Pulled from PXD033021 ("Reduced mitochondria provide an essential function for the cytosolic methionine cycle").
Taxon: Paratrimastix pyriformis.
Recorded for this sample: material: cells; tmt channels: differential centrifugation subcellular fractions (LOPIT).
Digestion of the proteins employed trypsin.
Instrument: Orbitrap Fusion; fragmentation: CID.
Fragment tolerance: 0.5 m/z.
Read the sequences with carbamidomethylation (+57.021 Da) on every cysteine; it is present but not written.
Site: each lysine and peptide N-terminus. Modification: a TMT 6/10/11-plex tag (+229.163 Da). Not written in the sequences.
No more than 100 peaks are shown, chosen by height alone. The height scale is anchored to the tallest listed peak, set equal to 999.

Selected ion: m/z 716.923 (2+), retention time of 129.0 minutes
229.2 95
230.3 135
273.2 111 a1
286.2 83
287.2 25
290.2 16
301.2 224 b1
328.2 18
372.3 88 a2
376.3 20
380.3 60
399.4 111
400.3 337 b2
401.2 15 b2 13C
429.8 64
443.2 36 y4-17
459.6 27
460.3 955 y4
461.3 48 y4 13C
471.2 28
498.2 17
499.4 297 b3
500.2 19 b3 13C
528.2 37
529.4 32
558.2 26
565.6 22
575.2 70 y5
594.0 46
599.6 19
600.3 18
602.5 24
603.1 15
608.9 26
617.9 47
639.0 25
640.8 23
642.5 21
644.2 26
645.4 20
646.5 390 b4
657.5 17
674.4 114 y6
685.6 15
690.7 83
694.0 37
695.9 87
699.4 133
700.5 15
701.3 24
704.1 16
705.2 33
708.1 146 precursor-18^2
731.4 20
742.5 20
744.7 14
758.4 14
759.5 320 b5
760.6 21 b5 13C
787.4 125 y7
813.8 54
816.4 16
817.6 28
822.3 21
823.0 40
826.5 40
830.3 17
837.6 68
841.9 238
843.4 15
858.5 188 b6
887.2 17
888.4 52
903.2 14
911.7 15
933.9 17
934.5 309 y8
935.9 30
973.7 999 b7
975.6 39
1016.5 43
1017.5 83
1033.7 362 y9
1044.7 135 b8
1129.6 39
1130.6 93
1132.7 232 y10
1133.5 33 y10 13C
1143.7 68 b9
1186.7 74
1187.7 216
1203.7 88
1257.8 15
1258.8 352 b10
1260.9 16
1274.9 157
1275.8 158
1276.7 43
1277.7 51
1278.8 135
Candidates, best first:
1. AVVFIVDAVDR, firm
Modifications: only the fixed ones | Formula: C63[13C]4H110N15[15N]O18 | Intensity explained: 63% | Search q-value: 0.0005 | Organism: Paratrimastix pyriformis | Measured neutral mass: 1431.831 Da | Cleavage: one end was not made by the enzyme | Residues the ladder does not order: none